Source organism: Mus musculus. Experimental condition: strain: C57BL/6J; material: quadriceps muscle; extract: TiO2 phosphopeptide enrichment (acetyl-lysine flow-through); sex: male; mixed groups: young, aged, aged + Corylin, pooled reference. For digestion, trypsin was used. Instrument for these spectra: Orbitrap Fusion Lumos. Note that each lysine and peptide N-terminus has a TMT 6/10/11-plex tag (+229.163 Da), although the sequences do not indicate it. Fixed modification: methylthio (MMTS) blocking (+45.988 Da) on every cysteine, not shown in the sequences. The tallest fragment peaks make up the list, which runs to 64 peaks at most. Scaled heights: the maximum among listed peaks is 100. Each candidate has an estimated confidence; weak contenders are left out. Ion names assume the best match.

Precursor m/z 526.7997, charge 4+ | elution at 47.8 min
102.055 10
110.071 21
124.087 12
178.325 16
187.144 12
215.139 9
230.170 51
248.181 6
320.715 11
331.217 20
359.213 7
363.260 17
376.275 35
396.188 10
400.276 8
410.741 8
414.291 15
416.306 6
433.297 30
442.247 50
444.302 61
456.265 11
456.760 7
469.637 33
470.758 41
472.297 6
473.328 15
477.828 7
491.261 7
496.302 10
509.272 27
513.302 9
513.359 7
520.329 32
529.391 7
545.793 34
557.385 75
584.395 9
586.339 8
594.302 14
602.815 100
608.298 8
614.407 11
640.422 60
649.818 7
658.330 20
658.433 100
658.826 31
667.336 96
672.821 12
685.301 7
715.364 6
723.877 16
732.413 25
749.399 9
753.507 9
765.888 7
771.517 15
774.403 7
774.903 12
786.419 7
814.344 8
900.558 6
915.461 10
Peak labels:
ion	m/z
y1	376.275
y2	433.297
y3	520.329
y5	749.399
y8(2+)	545.793
y9(2+)	602.815
y10(2+)	667.336
y11(2+)	723.877
y12(2+)	774.403
b1	331.217
b2	444.302
b3	557.385
b4	658.433
b5	771.517
b6	900.558
y9-17(2+)	594.302
y10-18(2+)	658.330
y10-17(2+)	658.826
y11-17(2+)	715.364
y12-17(2+)	765.888
b4-18	640.422
b5-18	753.507
a2	416.306
a3	529.391
int(LT-28)	187.144
int(LT)	215.139
imm. E	102.055
tag ion	230.170
y12(2+) 13C	774.903
Peptide call: TLLTIENANRNDSGK (prob. 99%)
Elemental formula: C83[13C]8H156N24[15N]2O30 | Precursor error: +0.3 ppm | Intensity explained: 65% | Bonds covered: 11 of 14 | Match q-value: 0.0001 | Source protein: Titin (Ttn, A2ASS6) | Location: 28029-28043 | Precursor neutral mass: 2103.170 Da